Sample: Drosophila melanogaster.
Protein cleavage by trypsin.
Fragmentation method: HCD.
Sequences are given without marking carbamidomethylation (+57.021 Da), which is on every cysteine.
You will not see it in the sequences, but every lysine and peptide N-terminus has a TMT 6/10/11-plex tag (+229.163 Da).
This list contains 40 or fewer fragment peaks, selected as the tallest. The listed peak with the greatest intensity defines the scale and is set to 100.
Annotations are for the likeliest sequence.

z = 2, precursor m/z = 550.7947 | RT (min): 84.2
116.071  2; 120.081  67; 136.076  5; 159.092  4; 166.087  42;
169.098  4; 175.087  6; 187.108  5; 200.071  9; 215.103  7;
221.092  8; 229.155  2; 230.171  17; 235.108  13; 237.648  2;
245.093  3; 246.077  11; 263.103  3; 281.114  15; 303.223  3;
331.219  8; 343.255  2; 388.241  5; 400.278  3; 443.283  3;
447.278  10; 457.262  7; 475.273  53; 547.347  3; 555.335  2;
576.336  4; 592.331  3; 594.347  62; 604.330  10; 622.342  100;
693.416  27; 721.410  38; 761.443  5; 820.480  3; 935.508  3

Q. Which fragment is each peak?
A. [(120.081, "imm F"), (166.087, "y1"), (187.108, "internal VD-CO"), (215.103, "internal VD"), (230.171, "whole tag"), (235.108, "internal SF"), (263.103, "y2-H2O"), (281.114, "y2"), (303.223, "a1"), (331.219, "b1"), (388.241, "b2"), (447.278, "a3"), (457.262, "b3-H2O"), (475.273, "b3"), (594.347, "a4"), (604.330, "b4-H2O"), (622.342, "b4"), (693.416, "a5"), (721.410, "b5"), (820.480, "b6"), (935.508, "b7")]

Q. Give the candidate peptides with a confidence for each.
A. TGSFVVDF
Est. probability: 0.99

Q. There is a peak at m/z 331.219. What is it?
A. The signal at m/z 331.219 corresponds to b1, namely the first residue (T), charge 1+.

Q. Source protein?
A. Lamin-B receptor (LBR, Q8MLV1), residues 467 to 474.